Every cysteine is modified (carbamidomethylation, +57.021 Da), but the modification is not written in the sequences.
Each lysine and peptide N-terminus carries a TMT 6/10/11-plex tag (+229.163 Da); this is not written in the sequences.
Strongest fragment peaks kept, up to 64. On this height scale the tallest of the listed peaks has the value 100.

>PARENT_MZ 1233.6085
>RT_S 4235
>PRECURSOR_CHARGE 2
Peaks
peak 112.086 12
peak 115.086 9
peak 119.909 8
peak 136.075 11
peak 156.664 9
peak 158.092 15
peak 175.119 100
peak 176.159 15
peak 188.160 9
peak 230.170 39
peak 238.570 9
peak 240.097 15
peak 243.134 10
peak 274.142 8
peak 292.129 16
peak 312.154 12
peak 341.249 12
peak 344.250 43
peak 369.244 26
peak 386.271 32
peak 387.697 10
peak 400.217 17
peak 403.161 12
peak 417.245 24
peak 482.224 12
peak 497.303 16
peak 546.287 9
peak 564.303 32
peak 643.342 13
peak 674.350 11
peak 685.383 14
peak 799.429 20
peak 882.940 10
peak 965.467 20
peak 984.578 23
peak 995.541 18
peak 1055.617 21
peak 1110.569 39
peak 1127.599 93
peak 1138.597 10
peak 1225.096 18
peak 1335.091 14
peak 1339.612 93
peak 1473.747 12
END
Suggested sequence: RQTSGGPVDASSEYQQELER
Estimated probability: 0.90
Mods: only the fixed ones | Elemental formula: C99[13C]4H165N30[15N]O39 | Monoisotopic mass: 2465.1985 Da | Source protein: ATP synthase peripheral stalk subunit F6, mitochondrial (ATP5PF, P18859) | Observed mass: 2465.202 Da
Assigned peaks: 175.119 = y1, 417.245 = y3, 546.287 = y4, 674.350 = y5, 965.467 = y7, 1339.612 = y11, 386.271 = b1, 1127.599 = b9, 643.342 = b11++, 158.092 = y1-NH3, 400.217 = y3-NH3, 497.303 = b2-NH3, 685.383 = b4-NH3, 799.429 = b6-NH3, 995.541 = b8-NH3, 1110.569 = b9-NH3, 1225.096 = precursor-NH3++, 243.134 = internal EL, 292.129 = internal YQ, 312.154 = internal PVD, 112.086 = immonium R-NH3, 136.075 = immonium Y, 230.170 = tag ion

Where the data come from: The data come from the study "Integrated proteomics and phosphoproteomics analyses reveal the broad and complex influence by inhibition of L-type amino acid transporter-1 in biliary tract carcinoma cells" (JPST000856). Source organism: Homo sapiens. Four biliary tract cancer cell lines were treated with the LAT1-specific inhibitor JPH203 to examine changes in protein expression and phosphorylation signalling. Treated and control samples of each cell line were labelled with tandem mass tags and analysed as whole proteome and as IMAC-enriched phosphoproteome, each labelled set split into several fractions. Conditions of this sample: strain: KKU-213; material: biliary tract cancer cells; extract: whole proteome. The protease used was trypsin. Mass spectrometer used: Q Exactive.